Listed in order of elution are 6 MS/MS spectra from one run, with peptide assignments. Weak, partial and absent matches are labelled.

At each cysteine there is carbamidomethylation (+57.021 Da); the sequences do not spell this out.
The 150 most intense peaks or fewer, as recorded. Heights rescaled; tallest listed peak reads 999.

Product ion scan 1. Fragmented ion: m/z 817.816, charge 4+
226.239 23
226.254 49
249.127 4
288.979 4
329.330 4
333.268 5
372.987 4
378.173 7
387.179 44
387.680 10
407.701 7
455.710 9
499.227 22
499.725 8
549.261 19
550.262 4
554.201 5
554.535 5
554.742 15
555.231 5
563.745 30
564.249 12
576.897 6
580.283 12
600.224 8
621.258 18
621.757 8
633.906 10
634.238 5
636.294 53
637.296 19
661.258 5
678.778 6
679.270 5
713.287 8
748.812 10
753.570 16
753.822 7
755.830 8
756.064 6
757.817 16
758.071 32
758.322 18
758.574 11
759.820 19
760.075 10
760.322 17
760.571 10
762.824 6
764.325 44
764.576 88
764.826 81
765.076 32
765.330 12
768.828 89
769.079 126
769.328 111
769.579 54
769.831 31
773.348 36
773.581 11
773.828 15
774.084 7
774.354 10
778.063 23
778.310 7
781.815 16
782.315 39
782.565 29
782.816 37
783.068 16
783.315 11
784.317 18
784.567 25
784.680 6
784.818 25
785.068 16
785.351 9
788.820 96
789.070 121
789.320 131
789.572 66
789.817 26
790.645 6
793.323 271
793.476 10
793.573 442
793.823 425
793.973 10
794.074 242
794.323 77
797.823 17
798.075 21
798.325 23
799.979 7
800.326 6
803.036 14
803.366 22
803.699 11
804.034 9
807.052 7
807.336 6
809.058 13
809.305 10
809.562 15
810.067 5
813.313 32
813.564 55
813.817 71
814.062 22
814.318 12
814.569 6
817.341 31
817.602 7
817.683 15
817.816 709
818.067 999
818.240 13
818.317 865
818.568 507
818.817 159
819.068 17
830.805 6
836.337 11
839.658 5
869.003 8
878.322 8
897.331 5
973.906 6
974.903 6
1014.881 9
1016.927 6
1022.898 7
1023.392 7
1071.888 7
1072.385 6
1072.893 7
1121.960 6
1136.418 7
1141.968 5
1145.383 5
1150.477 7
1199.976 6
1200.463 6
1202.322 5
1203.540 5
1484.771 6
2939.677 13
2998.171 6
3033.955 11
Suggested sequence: [Gln->pyro-Glu]-QPNTRPHGSGSTS[Phospho]THHS[Phospho]DDESHHSGTSER
Certainty: tentative
Other contenders: [Gln->pyro-Glu]-QPNTRPHGSGSTST[Phospho]HHS[Phospho]DDESHHSGTSER, doubtful; [Gln->pyro-Glu]-QPNTRPHGS[Phospho]GSTSTHHS[Phospho]DDESHHSGTSER, doubtful; [Gln->pyro-Glu]-QPNTRPHGSGS[Phospho]TSTHHS[Phospho]DDESHHSGTSER, doubtful
Too few site-determining ions to place the modification firmly.
Annotated peaks (first sequence): 378.173 y(7)-H2O 2+ | 387.179 y(7) 2+ | 387.680 y(7) 2+ M+1 | 407.701 b(7) 2+ | 455.710 y(8) 2+ | 499.227 y(9) 2+ | 499.725 y(9) 2+ M+1 | 549.261 y(5) | 550.262 y(5) M+1 | 554.201 y(14) 3+ | 554.535 y(14) 3+ M+1 | 554.742 y(10)-H2O 2+ | 555.231 y(10)-NH3 2+ | 563.745 y(10) 2+ | 564.249 y(10) 2+ M+1 | 580.283 b(5) | 621.258 y(11) 2+ | 621.757 y(11) 2+ M+1 | 636.294 y(6) | 637.296 y(6) M+1 | 678.778 y(12) 2+ | 713.287 y(13)-H3PO4 2+ | 755.830 b(15)-H3PO4 2+ | 773.348 y(7) | 781.815 y(14)-H3PO4 2+ | 793.323 prec-H3PO4 4+ | 793.573 prec-H3PO4 4+ M+1 | 793.823 prec-H3PO4 4+ M+2 | 794.074 prec-H3PO4 4+ M+3 | 813.313 prec-H2O 4+ | 813.564 prec-NH3 4+ | 813.817 prec-NH3 4+ M+1 | 814.062 prec-NH3 4+ M+2 | 814.318 prec-NH3 4+ M+3 | 817.816 prec 4+ | 818.067 prec 4+ M+1 | 818.317 prec 4+ M+2 | 818.568 prec 4+ M+3 | 830.805 y(14) 2+ | 878.322 b(23) 3+ | 1022.898 b(19)-H3PO4 2+ | 1023.392 b(19)-H3PO4 2+ M+1 | 1071.888 b(19) 2+ | 1072.385 b(19) 2+ M+1 | 1072.893 b(19) 2+ M+2 | 1136.418 b(20) 2+ | 1203.540 b(12)

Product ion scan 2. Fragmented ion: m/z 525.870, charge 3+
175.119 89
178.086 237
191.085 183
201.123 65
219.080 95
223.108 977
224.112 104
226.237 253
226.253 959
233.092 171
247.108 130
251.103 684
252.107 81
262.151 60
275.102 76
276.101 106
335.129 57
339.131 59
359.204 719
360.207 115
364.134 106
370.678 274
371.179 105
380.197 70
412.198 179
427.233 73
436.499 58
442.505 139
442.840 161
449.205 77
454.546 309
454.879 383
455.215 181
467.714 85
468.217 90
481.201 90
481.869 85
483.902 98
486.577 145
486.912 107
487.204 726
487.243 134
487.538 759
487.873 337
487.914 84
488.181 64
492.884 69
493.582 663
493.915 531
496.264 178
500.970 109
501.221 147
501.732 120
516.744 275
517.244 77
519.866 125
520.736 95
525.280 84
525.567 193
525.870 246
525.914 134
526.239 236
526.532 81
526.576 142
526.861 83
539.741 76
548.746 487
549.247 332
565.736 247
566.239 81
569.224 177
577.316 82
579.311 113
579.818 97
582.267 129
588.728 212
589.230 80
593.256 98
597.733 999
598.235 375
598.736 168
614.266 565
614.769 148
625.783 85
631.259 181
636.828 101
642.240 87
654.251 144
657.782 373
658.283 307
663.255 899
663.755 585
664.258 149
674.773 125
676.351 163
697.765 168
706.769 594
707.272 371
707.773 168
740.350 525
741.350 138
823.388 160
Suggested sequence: YSMGSET[Phospho]PM[Oxidation]HPSR
Certainty: confident
Annotated peaks: 175.119 y(1) | 191.085 internal-SM-CO | 219.080 internal-SM | 223.108 a(2) | 224.112 a(2) M+1 | 233.092 b(2)-H2O | 251.103 b(2) | 252.107 b(2) M+1 | 262.151 y(2) | 276.101 internal-SMG | 359.204 y(3) | 360.207 y(3) M+1 | 364.134 b(3)-H2O | 370.678 y(6) 2+ | 371.179 y(6) 2+ M+1 | 412.198 y(7)-H3PO4 2+ | 442.505 y(11) 3+ | 442.840 y(11) 3+ M+1 | 496.264 y(4) | 519.866 prec-H2O 3+ | 525.870 prec 3+ | 548.746 y(10)-H3PO4 2+ | 549.247 y(10)-H3PO4 2+ M+1 | 565.736 y(10)-CH4SO 2+ | 566.239 internal-PM[Oxidation]HPS | 569.224 y(9) 2+ | 588.728 y(10)-H2O 2+ | 589.230 y(10)-H2O 2+ M+1 | 597.733 y(10) 2+ | 598.235 y(10) 2+ M+1 | 598.736 y(10) 2+ M+2 | 614.266 y(11)-H3PO4 2+ | 614.769 y(11)-H3PO4 2+ M+1 | 631.259 y(11)-CH4SO 2+ | 654.251 y(11)-H2O 2+ | 657.782 y(12)-H3PO4 2+ | 658.283 y(12)-H3PO4 2+ M+1 | 663.255 y(11) 2+ | 663.755 y(11) 2+ M+1 | 664.258 y(11) 2+ M+2 | 674.773 y(12)-CH4SO 2+ | 676.351 y(6)-CH4SO | 697.765 y(12)-H2O 2+ | 706.769 y(12) 2+ | 707.272 y(12) 2+ M+1 | 707.773 y(12) 2+ M+2 | 740.350 y(6) | 741.350 y(6) M+1 | 823.388 y(7)-H3PO4

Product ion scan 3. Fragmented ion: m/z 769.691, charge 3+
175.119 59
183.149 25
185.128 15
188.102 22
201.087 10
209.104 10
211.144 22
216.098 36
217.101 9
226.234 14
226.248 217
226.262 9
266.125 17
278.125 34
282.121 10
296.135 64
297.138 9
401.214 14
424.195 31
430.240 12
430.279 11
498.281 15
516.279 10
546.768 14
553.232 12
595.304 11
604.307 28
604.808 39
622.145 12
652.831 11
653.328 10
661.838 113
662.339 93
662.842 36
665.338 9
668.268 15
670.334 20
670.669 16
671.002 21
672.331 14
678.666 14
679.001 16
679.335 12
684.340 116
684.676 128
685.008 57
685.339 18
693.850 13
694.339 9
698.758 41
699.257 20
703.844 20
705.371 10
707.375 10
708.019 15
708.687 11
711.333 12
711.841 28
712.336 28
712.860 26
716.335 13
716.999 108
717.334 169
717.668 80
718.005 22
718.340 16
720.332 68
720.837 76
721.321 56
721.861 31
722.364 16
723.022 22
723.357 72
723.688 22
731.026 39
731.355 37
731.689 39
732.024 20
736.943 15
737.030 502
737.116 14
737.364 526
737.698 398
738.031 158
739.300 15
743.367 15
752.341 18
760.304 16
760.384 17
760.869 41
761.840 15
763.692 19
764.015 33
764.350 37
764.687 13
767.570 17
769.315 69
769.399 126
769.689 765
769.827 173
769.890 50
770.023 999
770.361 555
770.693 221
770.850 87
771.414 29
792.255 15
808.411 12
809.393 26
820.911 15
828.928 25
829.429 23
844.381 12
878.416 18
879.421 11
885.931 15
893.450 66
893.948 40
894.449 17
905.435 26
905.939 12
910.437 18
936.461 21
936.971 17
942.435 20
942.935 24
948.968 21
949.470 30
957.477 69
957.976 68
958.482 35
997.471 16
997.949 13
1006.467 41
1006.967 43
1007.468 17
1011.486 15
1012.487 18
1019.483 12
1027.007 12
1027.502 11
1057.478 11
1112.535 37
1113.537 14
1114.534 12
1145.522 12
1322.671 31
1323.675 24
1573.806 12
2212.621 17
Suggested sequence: SAHQEDAFSLETRPRT[Phospho]PER
Certainty: leaning
Other contenders: SAHQEDAFSLET[Phospho]RPRTPER, doubtful
Too few site-determining ions to place the modification firmly.
Annotated peaks (first sequence): 175.119 y(1) | 278.125 b(3)-H2O | 296.135 b(3) | 297.138 b(3) M+1 | 401.214 y(3) | 424.195 b(4) | 546.768 y(8) 2+ | 553.232 b(5) | 668.268 b(6) | 716.999 y(17) 3+ | 717.334 y(17) 3+ M+1 | 717.668 y(17) 3+ M+2 | 718.005 y(17) 3+ M+3 | 737.030 prec-H3PO4 3+ | 737.364 prec-H3PO4 3+ M+1 | 737.698 prec-H3PO4 3+ M+2 | 738.031 prec-H3PO4 3+ M+3 | 739.300 b(7) | 763.692 prec-H2O 3+ | 764.015 prec-NH3 3+ | 764.350 prec-NH3 3+ M+1 | 764.687 prec-NH3 3+ M+2 | 769.689 prec 3+ | 770.023 prec 3+ M+1 | 770.361 prec 3+ M+2 | 770.693 prec 3+ M+3 | 771.414 y(13)-H3PO4 2+ | 828.928 y(14)-H3PO4 2+ | 829.429 y(14)-H3PO4 2+ M+1 | 893.450 y(15)-H3PO4 2+ | 893.948 y(15)-H3PO4 2+ M+1 | 894.449 y(15)-H3PO4 2+ M+2 | 942.435 y(15) 2+ | 942.935 y(15) 2+ M+1 | 957.477 y(16)-H3PO4 2+ | 957.976 y(16)-H3PO4 2+ M+1 | 958.482 y(16)-H3PO4 2+ M+2 | 997.471 y(16)-H2O 2+ | 997.949 y(16)-NH3 2+ | 1006.467 y(16) 2+ | 1006.967 y(16) 2+ M+1 | 1007.468 y(16) 2+ M+2

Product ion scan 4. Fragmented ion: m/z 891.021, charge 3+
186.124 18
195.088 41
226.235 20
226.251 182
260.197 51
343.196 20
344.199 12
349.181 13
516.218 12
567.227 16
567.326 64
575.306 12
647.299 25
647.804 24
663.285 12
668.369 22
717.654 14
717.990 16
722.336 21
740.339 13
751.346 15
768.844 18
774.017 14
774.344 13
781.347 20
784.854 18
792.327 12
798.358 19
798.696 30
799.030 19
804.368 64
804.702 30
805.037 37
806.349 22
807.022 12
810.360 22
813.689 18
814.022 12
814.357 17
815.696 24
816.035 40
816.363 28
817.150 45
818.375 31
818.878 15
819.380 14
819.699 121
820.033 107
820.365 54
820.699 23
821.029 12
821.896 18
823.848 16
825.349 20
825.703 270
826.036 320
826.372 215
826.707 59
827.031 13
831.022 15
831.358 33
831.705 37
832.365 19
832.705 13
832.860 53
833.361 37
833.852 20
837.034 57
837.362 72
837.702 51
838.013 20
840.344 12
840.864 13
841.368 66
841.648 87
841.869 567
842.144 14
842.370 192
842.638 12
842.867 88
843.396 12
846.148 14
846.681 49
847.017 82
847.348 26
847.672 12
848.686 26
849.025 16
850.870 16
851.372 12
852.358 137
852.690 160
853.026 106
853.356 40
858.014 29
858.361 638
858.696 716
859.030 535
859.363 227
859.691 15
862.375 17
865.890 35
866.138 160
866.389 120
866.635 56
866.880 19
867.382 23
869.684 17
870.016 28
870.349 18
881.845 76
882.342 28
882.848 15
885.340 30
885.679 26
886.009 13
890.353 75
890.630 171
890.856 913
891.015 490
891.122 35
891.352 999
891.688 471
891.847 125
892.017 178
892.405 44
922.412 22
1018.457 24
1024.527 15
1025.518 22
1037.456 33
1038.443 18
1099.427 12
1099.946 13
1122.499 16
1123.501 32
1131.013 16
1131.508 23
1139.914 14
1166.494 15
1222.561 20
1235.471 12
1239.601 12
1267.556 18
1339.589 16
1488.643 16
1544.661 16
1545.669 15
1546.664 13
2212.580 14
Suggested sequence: S[Phospho]S[Phospho]SVDREDVGGEAGKDAEM[Oxidation]GEELK
Certainty: tentative
Other contenders: S[Phospho]SS[Phospho]VDREDVGGEAGKDAEM[Oxidation]GEELK, doubtful; SS[Phospho]S[Phospho]VDREDVGGEAGKDAEM[Oxidation]GEELK, doubtful
Too few site-determining ions to place the modification firmly.
Annotated peaks (first sequence): 260.197 y(2) | 575.306 y(5) | 647.299 y(12) 2+ | 647.804 y(12) 2+ M+1 | 722.336 y(6) | 740.339 y(14) 2+ | 768.844 y(15) 2+ | 818.375 y(16) 2+ | 818.878 y(16) 2+ M+1 | 819.380 y(16) 2+ M+2 | 858.361 prec-H3PO4 3+ | 858.696 prec-H3PO4 3+ M+1 | 859.030 prec-H3PO4 3+ M+2 | 859.363 prec-H3PO4 3+ M+3 | 866.880 y(17)-H2O 2+ | 867.382 y(17)-NH3 2+ | 869.684 prec-CH4SO 3+ | 870.016 prec-CH4SO 3+ M+1 | 870.349 prec-CH4SO 3+ M+2 | 885.340 prec-NH3 3+ | 885.679 prec-NH3 3+ M+1 | 886.009 prec-NH3 3+ M+2 | 891.015 prec 3+ | 891.352 prec 3+ M+1 | 891.688 prec 3+ M+2 | 892.017 prec 3+ M+3 | 922.412 y(8) | 1018.457 y(19) 2+ | 1037.456 y(9) | 1222.561 y(11)

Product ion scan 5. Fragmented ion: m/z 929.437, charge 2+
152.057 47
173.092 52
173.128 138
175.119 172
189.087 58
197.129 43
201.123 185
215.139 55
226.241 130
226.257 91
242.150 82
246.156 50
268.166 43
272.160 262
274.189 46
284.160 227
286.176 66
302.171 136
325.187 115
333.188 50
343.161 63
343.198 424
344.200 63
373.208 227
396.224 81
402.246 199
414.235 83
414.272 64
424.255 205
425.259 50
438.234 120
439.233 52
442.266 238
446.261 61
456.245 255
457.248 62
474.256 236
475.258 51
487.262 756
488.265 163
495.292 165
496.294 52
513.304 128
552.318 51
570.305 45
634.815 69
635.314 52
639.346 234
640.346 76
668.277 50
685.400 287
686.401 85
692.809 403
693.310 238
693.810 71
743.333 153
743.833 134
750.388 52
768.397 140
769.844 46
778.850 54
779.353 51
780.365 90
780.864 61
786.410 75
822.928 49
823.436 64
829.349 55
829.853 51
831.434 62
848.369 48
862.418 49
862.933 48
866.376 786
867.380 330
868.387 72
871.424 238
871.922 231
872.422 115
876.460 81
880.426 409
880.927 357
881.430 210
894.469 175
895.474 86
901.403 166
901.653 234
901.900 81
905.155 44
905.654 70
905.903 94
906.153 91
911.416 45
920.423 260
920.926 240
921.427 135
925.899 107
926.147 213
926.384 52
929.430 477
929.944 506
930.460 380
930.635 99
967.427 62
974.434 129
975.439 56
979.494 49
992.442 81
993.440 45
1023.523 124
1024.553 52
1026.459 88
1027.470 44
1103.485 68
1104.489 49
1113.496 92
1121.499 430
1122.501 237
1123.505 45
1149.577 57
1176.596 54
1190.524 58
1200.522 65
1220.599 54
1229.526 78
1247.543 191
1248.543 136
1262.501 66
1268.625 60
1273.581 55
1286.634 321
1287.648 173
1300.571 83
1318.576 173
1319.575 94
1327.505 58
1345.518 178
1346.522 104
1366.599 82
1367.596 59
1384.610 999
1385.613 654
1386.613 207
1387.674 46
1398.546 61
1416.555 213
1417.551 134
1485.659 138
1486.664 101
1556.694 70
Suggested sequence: STIATPSSSSSS[Phospho]PSVQVR
Certainty: leaning
Other contenders: STIATPSSSSS[Phospho]SPSVQVR, doubtful; STIATPSSSS[Phospho]SSPSVQVR, doubtful
Too few site-determining ions to place the modification firmly.
Annotated peaks (first sequence): 175.119 y(1) | 189.087 b(2) | 268.166 internal-TIA-H2O | 274.189 y(2) | 284.160 b(3)-H2O | 286.176 internal-TIA | 302.171 b(3) | 373.208 b(4) | 402.246 y(3) | 414.235 internal-SVQV | 446.261 a(5) | 456.245 b(5)-H2O | 457.248 b(5)-H2O M+1 | 474.256 b(5) | 475.258 b(5) M+1 | 685.400 y(6) | 686.401 y(6) M+1 | 692.809 y(13) 2+ | 693.310 y(13) 2+ M+1 | 693.810 y(13) 2+ M+2 | 743.333 y(14) 2+ | 743.833 y(14) 2+ M+1 | 769.844 y(15)-H2O 2+ | 778.850 y(15) 2+ | 779.353 y(15) 2+ M+1 | 786.410 y(16)-H3PO4 2+ | 920.423 prec-H2O 2+ | 920.926 prec-H2O 2+ M+1 | 921.427 prec-H2O 2+ M+2 | 929.430 prec 2+ | 1026.459 y(9) | 1027.470 y(9) M+1 | 1113.496 y(10) | 1200.522 y(11) | 1286.634 y(13)-H3PO4 | 1287.648 y(13)-H3PO4 M+1 | 1366.599 y(13)-H2O | 1367.596 y(13)-H2O M+1 | 1384.610 y(13) | 1385.613 y(13) M+1 | 1386.613 y(13) M+2 | 1387.674 y(14)-H3PO4 | 1485.659 y(14) | 1486.664 y(14) M+1 | 1556.694 y(15)

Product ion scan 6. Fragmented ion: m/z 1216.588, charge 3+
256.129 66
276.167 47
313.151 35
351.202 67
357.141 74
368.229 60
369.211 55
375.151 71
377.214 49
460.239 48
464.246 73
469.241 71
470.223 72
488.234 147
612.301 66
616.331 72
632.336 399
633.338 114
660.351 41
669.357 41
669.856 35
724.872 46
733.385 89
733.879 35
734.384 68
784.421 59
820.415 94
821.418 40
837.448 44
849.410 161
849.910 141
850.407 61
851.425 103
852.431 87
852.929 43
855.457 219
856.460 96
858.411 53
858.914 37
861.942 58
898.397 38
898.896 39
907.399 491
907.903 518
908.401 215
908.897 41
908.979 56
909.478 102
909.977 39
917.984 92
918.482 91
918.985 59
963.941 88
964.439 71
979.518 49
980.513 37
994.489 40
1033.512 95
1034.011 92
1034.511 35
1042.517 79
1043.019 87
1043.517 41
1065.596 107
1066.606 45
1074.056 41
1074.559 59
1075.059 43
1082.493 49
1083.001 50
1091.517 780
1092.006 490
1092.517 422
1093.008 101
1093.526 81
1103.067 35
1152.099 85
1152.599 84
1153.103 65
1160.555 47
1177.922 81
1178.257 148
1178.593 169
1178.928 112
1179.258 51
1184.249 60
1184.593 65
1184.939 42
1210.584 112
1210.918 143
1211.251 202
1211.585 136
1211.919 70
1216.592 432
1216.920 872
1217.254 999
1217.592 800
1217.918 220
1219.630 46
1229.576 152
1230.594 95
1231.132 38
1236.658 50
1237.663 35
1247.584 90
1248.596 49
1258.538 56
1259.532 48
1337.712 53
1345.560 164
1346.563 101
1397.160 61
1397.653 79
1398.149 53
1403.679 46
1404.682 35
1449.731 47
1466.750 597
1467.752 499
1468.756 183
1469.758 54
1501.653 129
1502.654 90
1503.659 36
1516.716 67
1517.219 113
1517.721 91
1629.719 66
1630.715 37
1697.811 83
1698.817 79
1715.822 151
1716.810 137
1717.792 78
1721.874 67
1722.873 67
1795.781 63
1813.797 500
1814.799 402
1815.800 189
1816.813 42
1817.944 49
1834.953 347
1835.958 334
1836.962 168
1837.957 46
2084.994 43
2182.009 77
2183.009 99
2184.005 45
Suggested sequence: SESALKPAAPIGNTEPGTLPSGAGVSS[Phospho]PSSSTPASTTR
Certainty: fairly confident
Annotated peaks: 256.129 internal-PGT | 276.167 y(2) | 313.151 internal-PSGA | 357.141 b(4)-H2O | 368.229 internal-KPAA | 369.211 internal-PGTL | 375.151 b(4) | 377.214 y(3) | 460.239 a(5) | 464.246 y(4) | 469.241 internal-PSGAGV | 470.223 b(5)-H2O | 488.234 b(5) | 612.301 internal-PIGNTE | 616.331 b(6) | 632.336 y(6) | 633.338 y(6) M+1 | 660.351 b(14)-H2O 2+ | 669.357 b(14) 2+ | 669.856 b(14) 2+ M+1 | 724.872 b(15)-H2O 2+ | 733.385 y(7) | 734.384 y(7) M+1 | 784.421 b(8) | 820.415 y(8) | 821.418 y(8) M+1 | 837.448 b(9)-H2O | 855.457 b(9) | 856.460 b(9) M+1 | 858.411 y(19)-H3PO4 2+ | 858.914 y(19)-H3PO4 2+ M+1 | 898.397 y(19)-H2O 2+ | 898.896 y(19)-H2O 2+ M+1 | 907.399 y(19) 2+ | 907.903 y(19) 2+ M+1 | 908.401 y(19) 2+ M+2 | 908.897 y(19) 2+ M+3 | 908.979 b(19)-H2O 2+ | 909.478 b(19)-H2O 2+ M+1 | 909.977 b(19)-H2O 2+ M+2 | 917.984 b(19) 2+ | 918.482 b(19) 2+ M+1 | 918.985 b(19) 2+ M+2 | 963.941 y(20) 2+ | 964.439 y(20) 2+ M+1 | 994.489 y(10) | 1042.517 y(23)-H3PO4 2+ | 1043.019 y(23)-H3PO4 2+ M+1 | 1043.517 y(23)-H3PO4 2+ M+2 | 1065.596 b(11) | 1066.606 b(11) M+1 | 1074.056 b(23) 2+ | 1074.559 b(23) 2+ M+1 | 1075.059 b(23) 2+ M+2 | 1082.493 y(23)-H2O 2+ | 1083.001 y(23)-H2O 2+ M+1 | 1152.099 b(25) 2+ | 1152.599 b(25) 2+ M+1 | 1153.103 b(25) 2+ M+2 | 1160.555 y(12)-H3PO4 | 1210.584 prec-H2O 3+ | 1210.918 prec-H2O 3+ M+1 | 1211.251 prec-H2O 3+ M+2 | 1211.585 prec-H2O 3+ M+3 | 1216.592 prec 3+ | 1216.920 prec 3+ M+1 | 1217.254 prec 3+ M+2 | 1217.592 prec 3+ M+3 | 1219.630 b(13)-NH3 | 1236.658 b(13) | 1237.663 b(13) M+1 | 1247.584 y(13)-H3PO4 | 1248.596 y(13)-H3PO4 M+1 | 1258.538 y(12) | 1259.532 y(12) M+1 | 1337.712 b(14) | 1345.560 y(13) | 1346.563 y(13) M+1 | 1397.160 y(29) 2+ | 1397.653 y(29) 2+ M+1 | 1398.149 y(29) 2+ M+2 | 1403.679 y(15)-H3PO4 | 1404.682 y(15)-H3PO4 M+1 | 1449.731 b(15)-NH3 | 1466.750 b(15) | 1467.752 b(15) M+1 | 1468.756 b(15) M+2 | 1469.758 b(15) M+3 | 1501.653 y(15) | 1502.654 y(15) M+1 | 1503.659 y(15) M+2 | 1516.716 y(32) 2+ | 1517.219 y(32) 2+ M+1 | 1517.721 y(32) 2+ M+2 | 1629.719 y(17) | 1630.715 y(17) M+1 | 1715.822 y(19)-H3PO4 | 1716.810 y(19)-H3PO4 M+1 | 1721.874 b(18) | 1722.873 b(18) M+1 | 1795.781 y(19)-H2O | 1813.797 y(19) | 1814.799 y(19) M+1 | 1815.800 y(19) M+2 | 1816.813 y(19) M+3 | 1817.944 b(19)-NH3 | 1834.953 b(19) | 1835.958 b(19) M+1 | 1836.962 b(19) M+2 | 1837.957 b(19) M+3 | 2182.009 y(23) | 2183.009 y(23) M+1 | 2184.005 y(23) M+2

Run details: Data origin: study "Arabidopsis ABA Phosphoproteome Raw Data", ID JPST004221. Sampled organism(s): Arabidopsis thaliana. The study tracks how the Arabidopsis phosphoproteome responds to abscisic acid over time in shoots and roots. Two-week-old wild-type Col-0 seedlings were treated with 50 µM ABA for 0, 15, 30 and 90 min, with three independent biological replicates per condition. Conditions of this sample: strain: Col-0; genotype: wild type; material: root; treatment: abscisic acid (ABA); dose: 50 µM; time: 0 min; extract: phosphopeptide enrichment (HAMMOC). The peptides result from digestion with trypsin. Instrument and fragmentation method: Q Exactive, HCD.